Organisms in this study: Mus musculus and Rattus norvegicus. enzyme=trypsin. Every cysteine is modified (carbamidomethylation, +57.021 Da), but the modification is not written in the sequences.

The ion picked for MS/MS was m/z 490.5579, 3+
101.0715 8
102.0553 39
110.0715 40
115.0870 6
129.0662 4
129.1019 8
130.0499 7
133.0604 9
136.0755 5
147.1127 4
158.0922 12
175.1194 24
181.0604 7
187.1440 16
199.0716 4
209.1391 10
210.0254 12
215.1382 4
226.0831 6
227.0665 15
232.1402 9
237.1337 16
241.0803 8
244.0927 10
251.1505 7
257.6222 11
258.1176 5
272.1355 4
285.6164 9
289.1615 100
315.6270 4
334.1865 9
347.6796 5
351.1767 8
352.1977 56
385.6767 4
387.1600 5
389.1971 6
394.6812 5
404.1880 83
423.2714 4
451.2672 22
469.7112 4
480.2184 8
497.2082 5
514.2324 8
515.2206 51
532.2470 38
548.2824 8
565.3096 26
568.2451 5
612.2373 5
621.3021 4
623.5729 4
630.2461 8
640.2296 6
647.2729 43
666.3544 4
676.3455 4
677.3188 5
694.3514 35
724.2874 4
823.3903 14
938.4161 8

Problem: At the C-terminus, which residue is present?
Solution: It is arginine (R).

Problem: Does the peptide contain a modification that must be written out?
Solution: Modifications to report: none.

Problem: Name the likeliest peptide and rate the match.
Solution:
- TLHVNEEDQDGGR 99%

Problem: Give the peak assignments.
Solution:
101.07  immonium Q
102.06  immonium E
110.07  immonium H
158.09  y1-NH3+
175.12  y1+
187.14  a2+
209.14  HV-CO internal
215.14  b2+
226.08  NE-H2O internal
232.14  y2+
237.13  HV internal
244.09  NE internal
251.15  LH internal
257.62  y5-H2O++
272.14  y3-NH3+
289.16  y3+
315.63  y6-NH3++
334.19  b3-H2O+
347.68  b6++
351.18  HVN internal
352.20  b3+
387.16  y4-NH3+
404.19  y4+
423.27  a4+
451.27  b4+
469.71  b8++
480.22  HVNE internal
514.23  y5-H2O+
515.22  y5-NH3+
532.25  y5+
548.28  b5-NH3+
565.31  b5+
630.25  y6-NH3+
647.27  y6+
666.35  a6+
676.35  b6-H2O+
677.32  b6-NH3+
694.35  b6+
823.39  b7+
938.42  b8+

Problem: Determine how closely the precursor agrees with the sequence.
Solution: Against the calculated m/z of 490.5587, the error is -1.6 ppm.

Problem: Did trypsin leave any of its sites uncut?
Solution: The peptide contains none.

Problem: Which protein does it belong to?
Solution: ATP-binding cassette sub-family B member 6 (Abcb6, O70595, Rattus norvegicus), residues 215 to 227.

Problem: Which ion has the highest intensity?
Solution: m/z 289.1615 = y3+; the last 3 residues (GGR), charge 1+.